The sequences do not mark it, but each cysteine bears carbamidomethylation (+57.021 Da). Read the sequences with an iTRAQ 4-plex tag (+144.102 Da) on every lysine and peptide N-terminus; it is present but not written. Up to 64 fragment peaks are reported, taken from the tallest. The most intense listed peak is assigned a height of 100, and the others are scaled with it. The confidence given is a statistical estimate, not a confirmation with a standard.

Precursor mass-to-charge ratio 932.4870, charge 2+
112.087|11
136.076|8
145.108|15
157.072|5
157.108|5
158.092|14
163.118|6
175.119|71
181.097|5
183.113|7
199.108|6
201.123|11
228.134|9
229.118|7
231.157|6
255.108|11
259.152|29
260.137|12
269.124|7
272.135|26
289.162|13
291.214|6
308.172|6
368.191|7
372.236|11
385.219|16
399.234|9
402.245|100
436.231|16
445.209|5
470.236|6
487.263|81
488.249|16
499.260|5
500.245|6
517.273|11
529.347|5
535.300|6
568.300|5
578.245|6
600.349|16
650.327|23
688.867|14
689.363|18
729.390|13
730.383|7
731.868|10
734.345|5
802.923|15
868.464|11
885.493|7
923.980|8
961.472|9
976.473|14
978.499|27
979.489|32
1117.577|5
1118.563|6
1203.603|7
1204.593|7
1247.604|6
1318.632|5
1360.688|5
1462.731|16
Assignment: NLDIERPTYTN(+0.98)LNR, probability 0.99
Calculated mass: 1862.9608 Da
Cleavages seen: 10 of 13
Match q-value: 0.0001
Order not fixed by the main ion series: P7-T10
Peaks accounted for: immonium R-NH3 112.087, immonium Y 136.076, cleaved tag 145.108, y1-H2O 157.108, y1-NH3 158.092, y1 175.119, internal PT-H2O 181.097, internal PT 199.108, internal LD-CO 201.123, internal LN 228.134, internal LD 229.118, a1 231.157, b1 259.152, y2-NH3 272.135, y2 289.162, b2 372.236, y3-NH3 385.219, internal IER 399.234, y3 402.245, b3-NH3 470.236, b3 487.263, y4-H2O 499.260, y4-NH3 500.245, y4 517.273, y9++ 568.300, internal PTYTN(+0.98) 578.245, b4 600.349, y11++ 689.363, b5 729.390, b11++ 731.868, b6-NH3 868.464, b6 885.493, precursor-NH3++ 923.980, y8-H2O 961.472, y8 979.489, y9-H2O 1117.577, y9-NH3 1118.563, y10-NH3 1247.604, y11-NH3 1360.688, b11 1462.731

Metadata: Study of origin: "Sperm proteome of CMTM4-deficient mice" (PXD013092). organism=Mus musculus. Sample details: material: sperm; itraq mix: Cmtm4 knockout and wild type. The sample was digested using trypsin. Note that the instrument was Q Exactive.